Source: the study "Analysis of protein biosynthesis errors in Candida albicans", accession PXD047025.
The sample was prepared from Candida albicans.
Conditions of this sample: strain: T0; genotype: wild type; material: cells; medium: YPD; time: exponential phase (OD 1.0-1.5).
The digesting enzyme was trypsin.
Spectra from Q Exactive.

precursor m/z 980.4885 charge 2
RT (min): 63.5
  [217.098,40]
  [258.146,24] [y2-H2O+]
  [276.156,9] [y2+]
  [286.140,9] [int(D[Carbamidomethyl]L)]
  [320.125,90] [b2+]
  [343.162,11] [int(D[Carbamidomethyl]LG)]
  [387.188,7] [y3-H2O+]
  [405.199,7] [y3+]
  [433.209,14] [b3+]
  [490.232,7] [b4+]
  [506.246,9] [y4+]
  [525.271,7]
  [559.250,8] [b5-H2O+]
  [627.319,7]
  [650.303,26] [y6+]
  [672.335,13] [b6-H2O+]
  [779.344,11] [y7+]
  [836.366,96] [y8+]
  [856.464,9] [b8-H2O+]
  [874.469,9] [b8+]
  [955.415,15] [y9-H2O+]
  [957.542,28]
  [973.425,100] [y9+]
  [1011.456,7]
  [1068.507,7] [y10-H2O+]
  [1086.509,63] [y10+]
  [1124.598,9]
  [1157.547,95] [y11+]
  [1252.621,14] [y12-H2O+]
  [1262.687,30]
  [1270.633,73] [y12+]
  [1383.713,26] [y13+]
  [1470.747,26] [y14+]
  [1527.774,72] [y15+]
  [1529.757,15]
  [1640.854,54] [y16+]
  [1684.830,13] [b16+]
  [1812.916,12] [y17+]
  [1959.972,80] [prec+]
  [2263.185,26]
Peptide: FD[Carbamidomethyl]LGSLLALHGEGSTEEK (65%) / [Carbamidomethyl]-FDLGSLLALHGEGSTEEK (20%)
The fragments leave the site open.
Protein: Small ribosomal subunit protein eS1 (RPS1, P40910)
Protein positions: 223-240
Taxon: Candida albicans
Neutral mass: 1958.962 Da